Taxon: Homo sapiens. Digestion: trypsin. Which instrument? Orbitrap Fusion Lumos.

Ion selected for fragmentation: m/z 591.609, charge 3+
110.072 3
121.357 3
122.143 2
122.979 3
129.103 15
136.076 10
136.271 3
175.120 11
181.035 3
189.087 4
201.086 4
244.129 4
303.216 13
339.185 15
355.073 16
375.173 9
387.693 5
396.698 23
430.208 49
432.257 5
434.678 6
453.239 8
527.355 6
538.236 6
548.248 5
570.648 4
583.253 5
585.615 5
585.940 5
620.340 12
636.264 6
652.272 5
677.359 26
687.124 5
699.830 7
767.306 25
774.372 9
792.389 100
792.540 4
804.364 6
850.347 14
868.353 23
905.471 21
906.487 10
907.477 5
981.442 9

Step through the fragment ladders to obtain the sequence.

The precursor has m/z 591.609 and charge 3+, which gives a neutral mass of 1771.805 Da.

From a start of water plus a proton (19.018), the y ions read from the C-terminal end:
y1 175.120: +156.102 = R
y2 303.216: +128.096 = K
y3 432.257: +129.041 = E
y5 620.340: +188.083 = a gap (could be S + T, in either order)
y6 677.359: +57.019 = G
y7 792.389: +115.030 = a mass that would fit D
y8 905.471: +113.082 = L/I
From the end of the y ladder to the whole peptide (MH+): 867.34 = a stretch that the mass alone does not identify

b ions, from the N-terminus, starting at a proton (1.007):
b2 244.129: +243.122 = a gap (could be D + K, or R + S, in either order)
b3 375.173: +131.044 = M
b4 538.236: +163.063 = Y
b5 652.272: +114.036 = N
b6 767.306: +115.034 = D
b7 868.353: +101.047 = T
b8 981.442: +113.089 = L/I

So far the sequence reads <243.122>MYNDTL<115.030>G<188.083>EKR, with masses in place of the unread parts. Mass does not tell L from I, so L stands for either.

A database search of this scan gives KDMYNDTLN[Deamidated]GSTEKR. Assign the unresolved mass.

KD weighs 243.122, for the gap of 243.122.
N[Deamidated] weighs 115.027, for the gap of 115.030.
ST weighs 188.080, for the gap of 188.083.
Total: 1771.805 Da calculated, 1771.805 Da from the precursor.

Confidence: 99%
Ions assigned: imm Y 136.08, y1+ 175.12, int. ST 189.09, b2+ 244.13, y2+ 303.22, y6++ 339.19, b3+ 375.17, y7-H2O++ 387.69, y7++ 396.70, y3+ 432.26, b7++ 434.68, y8++ 453.24, b4+ 538.24, parent-H2O+++ 585.62, parent-NH3+++ 585.94, y5+ 620.34, b5+ 652.27, y6+ 677.36, y12++ 699.83, b6+ 767.31, y7-H2O+ 774.37, y7+ 792.39, b7-H2O+ 850.35, b7+ 868.35, y8+ 905.47, b8+ 981.44